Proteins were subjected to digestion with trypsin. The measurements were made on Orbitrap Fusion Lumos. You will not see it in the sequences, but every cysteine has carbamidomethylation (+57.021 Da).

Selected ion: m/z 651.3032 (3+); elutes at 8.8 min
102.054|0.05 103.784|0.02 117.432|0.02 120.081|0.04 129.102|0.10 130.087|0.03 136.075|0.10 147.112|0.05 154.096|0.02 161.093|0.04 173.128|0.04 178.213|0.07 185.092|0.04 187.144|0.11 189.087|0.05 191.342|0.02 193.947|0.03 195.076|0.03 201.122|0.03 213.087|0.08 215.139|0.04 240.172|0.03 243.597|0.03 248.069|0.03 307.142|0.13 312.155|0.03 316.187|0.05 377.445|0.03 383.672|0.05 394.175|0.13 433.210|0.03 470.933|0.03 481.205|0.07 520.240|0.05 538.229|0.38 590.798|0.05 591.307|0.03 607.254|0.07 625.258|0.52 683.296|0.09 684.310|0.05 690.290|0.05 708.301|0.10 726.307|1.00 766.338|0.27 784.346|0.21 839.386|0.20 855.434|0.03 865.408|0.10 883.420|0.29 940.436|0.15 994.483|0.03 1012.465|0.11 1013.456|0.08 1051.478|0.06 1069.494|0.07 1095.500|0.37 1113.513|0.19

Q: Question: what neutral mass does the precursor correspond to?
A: 1950.888 Da, found by subtracting 1.00728 from the m/z and multiplying the difference by 3.

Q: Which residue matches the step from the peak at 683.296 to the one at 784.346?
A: That is a gap of 101.050, so it matches threonine (T) (residue mass 101.048).

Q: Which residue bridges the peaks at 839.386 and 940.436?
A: Subtraction gives 101.050, which matches the residue mass of threonine (T) (101.048).

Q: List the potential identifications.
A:
- KEDFYTVETITSGSSCK	near certain

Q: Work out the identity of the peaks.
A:
| m/z | ion |
|---|---|
| 102.05 | imm E |
| 120.08 | imm F |
| 129.10 | y1-H2O |
| 130.09 | y1-NH3 |
| 136.08 | imm Y |
| 147.11 | y1 |
| 161.09 | TS-CO internal |
| 173.13 | TV-CO internal |
| 187.14 | TI-CO internal |
| 189.09 | TS internal |
| 201.12 | TV internal |
| 215.14 | TI internal |
| 248.07 | SC internal |
| 307.14 | y2 |
| 316.19 | TIT internal |
| 383.67 | b6-H2O^2 |
| 394.18 | y3 |
| 433.21 | b7-H2O^2 |
| 481.21 | y4 |
| 520.24 | b4 |
| 538.23 | y5 |
| 607.25 | y6-H2O |
| 625.26 | y6 |
| 683.30 | b5 |
| 708.30 | y7-H2O |
| 726.31 | y7 |
| 766.34 | b6-H2O |
| 784.35 | b6 |
| 839.39 | y8 |
| 865.41 | b7-H2O |
| 883.42 | b7 |
| 940.44 | y9 |
| 1012.47 | b8 |
| 1051.48 | y10-H2O |
| 1069.49 | y10 |
| 1095.50 | b9-H2O |
| 1113.51 | b9 |

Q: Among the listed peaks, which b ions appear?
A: b4, b5, b6, b7, b8 and b9.

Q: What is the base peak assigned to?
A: What appears at m/z 726.307 is y7, namely the last 7 residues (TSGSSCK), charge 1+.

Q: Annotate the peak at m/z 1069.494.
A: Ion: y10. m/z: 1069.494. Corresponds to the last 10 residues (ETITSGSSCK), charge 1+.

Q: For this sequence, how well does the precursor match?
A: The m/z should be 651.3033 in theory, so the error is -0.2 ppm.